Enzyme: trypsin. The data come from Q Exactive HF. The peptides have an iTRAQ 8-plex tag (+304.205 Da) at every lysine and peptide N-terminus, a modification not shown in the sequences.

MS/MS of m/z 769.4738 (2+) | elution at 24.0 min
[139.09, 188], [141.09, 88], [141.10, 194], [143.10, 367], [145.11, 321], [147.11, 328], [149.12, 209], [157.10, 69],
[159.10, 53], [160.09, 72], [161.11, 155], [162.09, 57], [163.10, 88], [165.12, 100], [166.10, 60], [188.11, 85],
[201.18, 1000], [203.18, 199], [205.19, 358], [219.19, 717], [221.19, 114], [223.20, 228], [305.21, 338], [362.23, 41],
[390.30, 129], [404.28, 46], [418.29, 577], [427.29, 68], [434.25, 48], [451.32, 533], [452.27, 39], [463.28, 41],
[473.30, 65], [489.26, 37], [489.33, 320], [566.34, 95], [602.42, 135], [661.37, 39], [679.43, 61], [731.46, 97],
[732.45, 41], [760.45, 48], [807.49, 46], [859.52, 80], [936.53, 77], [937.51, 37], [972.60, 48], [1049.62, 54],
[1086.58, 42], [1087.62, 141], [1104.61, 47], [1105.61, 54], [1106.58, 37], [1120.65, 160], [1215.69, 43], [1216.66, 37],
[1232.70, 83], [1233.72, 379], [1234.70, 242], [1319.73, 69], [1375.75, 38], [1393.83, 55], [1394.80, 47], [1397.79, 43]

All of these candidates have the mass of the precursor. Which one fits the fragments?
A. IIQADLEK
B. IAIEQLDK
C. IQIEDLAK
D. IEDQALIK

Which one? B, IAIEQLDK. A count of matched b and y ions gives 4 for A, 14 for B, 4 for C and 4 for D.

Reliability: secure, 99%
Peak labels: 305.21 = whole tag | 390.30 = a1 | 418.29 = b1 | 451.32 = y1 | 489.33 = b2 | 566.34 = y2 | 602.42 = b3 | 679.43 = y3 | 731.46 = b4 | 807.49 = y4 | 859.52 = b5 | 936.53 = y5 | 972.60 = b6 | 1049.62 = y6 | 1087.62 = b7 | 1120.65 = y7